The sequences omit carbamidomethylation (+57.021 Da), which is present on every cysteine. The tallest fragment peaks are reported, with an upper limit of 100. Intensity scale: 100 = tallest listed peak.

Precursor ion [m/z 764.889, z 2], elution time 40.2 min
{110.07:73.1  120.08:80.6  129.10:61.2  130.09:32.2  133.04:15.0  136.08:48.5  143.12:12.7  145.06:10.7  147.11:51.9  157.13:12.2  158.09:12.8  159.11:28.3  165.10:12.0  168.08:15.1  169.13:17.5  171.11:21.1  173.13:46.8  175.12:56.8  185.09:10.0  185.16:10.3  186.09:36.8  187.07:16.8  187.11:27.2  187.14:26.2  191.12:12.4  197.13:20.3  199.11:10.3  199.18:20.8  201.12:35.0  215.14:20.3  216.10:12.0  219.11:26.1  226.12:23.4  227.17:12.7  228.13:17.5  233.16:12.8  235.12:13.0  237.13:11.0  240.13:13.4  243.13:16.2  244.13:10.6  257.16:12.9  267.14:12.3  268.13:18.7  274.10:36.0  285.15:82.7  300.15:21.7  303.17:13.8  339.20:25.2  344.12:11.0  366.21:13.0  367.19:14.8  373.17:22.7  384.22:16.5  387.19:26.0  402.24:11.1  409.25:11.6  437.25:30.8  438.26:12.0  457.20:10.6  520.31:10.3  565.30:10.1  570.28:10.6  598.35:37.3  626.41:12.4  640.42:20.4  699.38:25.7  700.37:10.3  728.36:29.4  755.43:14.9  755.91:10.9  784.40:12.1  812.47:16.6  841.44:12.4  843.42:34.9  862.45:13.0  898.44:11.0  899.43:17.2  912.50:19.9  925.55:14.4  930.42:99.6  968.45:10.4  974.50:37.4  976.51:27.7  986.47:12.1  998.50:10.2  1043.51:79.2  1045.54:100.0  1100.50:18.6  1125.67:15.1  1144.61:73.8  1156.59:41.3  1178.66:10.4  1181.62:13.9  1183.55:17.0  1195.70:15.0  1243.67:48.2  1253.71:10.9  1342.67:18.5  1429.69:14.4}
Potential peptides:
- VSGELLSDYYNIR, near certain
Modified residues: none | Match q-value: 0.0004 | Measured neutral mass: 1527.763 Da | Residues the ladder does not order: S7-Y9, N11-I12
Labelled peaks: 136.08 (Y immonium); 158.09 (y1-NH3); 159.11 (a2); 175.12 (y1); 187.11 (b2); 226.12 (b3-H2O); 244.13 (b3); 274.10 (int(SGE)); 300.15 (int(GEL)); 373.17 (b4); 387.19 (int(SGEL)); 402.24 (y3); 457.20 (y7-NH3++); 565.30 (y4); 570.28 (y9-NH3++); 930.42 (y7); 1043.51 (y8); 1156.59 (y9); 1342.67 (y11); 1429.69 (y12)
Likely also present: QGVVVAMDNIVVGAR/2 at m/z 764.42, with 186.09 (b2); 285.15 (b3); 303.17 (y3); 384.22 (b4); 974.50 (y9); 1045.54 (y10); 1144.61 (y11); 1243.67 (y12)

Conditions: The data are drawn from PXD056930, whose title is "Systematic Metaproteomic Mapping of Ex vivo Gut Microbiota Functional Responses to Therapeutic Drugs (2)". Proteolytic enzyme: trypsin. MS2 spectra: HCD, acquired on Orbitrap Exploris 480.